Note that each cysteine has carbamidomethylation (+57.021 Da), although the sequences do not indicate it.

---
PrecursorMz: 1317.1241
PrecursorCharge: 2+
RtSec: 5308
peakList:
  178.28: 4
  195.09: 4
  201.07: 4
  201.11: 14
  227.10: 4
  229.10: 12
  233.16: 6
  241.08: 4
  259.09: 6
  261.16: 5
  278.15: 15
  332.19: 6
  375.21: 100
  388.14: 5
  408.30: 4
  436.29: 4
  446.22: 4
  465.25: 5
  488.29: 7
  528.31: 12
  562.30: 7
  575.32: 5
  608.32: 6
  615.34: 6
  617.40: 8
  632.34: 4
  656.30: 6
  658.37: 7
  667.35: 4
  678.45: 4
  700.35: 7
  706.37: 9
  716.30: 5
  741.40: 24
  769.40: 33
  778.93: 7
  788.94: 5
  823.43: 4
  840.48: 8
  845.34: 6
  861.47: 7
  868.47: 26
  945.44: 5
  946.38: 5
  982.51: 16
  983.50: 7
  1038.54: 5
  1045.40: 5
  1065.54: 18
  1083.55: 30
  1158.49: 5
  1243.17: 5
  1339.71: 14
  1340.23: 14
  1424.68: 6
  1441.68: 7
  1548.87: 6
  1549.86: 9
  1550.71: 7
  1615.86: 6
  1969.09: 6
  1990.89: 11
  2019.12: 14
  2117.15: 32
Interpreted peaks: 278.15: y2; 706.37: y6; 1550.71: y13; 261.16: b2; 375.21: b3; 488.29: b4; 575.32: b5; 632.34: b6; 769.40: b7; 868.47: b8; 982.51: b9; 1083.55: b10; 1441.68: b13; 1065.54: b10-H2O; 1424.68: b13-NH3; 233.16: a2; 741.40: a7; 840.48: a8; 195.09: int(GH); 201.11: int(PM-CO); 229.10: int(PM); 241.08: int(EE-H2O); 259.09: int(EE); 388.14: int(EEE)
ID: LFNISGHVNTPCTVEEEMSIPMK (prob. 99%)
PTMs: only the fixed ones
Precursor mass error: +0.0 ppm
Matched intensity: 57%
Backbone bonds with an ion: 12 of 22
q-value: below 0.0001
Measured neutral mass: 2632.234 Da

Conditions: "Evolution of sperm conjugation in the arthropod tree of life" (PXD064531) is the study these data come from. The study traces how sperm conjugation evolved across arthropods and uses comparative proteomics of spermatostyles (sperm conjugate structures) from true bugs to test for molecular convergence with beetles. Spermatostyles pooled from several males were prepared in two replicate samples per species, each split into four gel slices. Recorded for this sample: organism: Cuerna striata; material: spermatostyles (pooled from several males); extract: SDS-PAGE gel slice, in-gel tryptic digest; fraction: gel slice 3. The proteins were cleaved with trypsin. What were the spectra measured on? Orbitrap Fusion Lumos.